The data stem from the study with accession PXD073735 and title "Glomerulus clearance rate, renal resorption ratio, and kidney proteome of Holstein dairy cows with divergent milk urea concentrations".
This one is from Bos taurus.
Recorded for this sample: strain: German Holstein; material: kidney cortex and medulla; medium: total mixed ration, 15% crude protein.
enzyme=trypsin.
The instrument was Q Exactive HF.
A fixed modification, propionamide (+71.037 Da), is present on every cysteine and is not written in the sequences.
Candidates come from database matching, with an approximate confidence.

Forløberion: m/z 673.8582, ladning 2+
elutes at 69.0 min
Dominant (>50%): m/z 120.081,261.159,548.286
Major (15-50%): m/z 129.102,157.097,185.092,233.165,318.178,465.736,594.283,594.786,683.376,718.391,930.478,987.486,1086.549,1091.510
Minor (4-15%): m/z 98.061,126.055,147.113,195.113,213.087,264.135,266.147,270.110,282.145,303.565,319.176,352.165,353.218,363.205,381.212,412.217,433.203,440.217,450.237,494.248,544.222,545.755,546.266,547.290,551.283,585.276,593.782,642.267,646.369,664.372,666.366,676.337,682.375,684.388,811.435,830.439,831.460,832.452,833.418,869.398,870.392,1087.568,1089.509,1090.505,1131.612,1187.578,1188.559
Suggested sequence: FLVGPDGIPIM[+31.9898]R 0.85
Modified residues: dioxidation on M11 | Chemical formula: C61H99N15O17S | Theoretical neutral mass: 1345.7064 Da | Precursor error: -3.4 ppm | Matched intensity: 52% | Neutral mass: 1345.702 Da
Peak assignments: 120.081 is imm F, 129.102 is internal-VG-CO, 157.097 is internal-VG, 185.092 is internal-PD-CO, 213.087 is internal-PD, 233.165 is a2, 261.159 is b2, 270.110 is internal-GPD, 465.736 is y8++, 494.248 is y9++, 548.286 is y4, 718.391 is y6, 833.418 is y7, 930.478 is y8, 987.486 is y9, 1086.549 is y10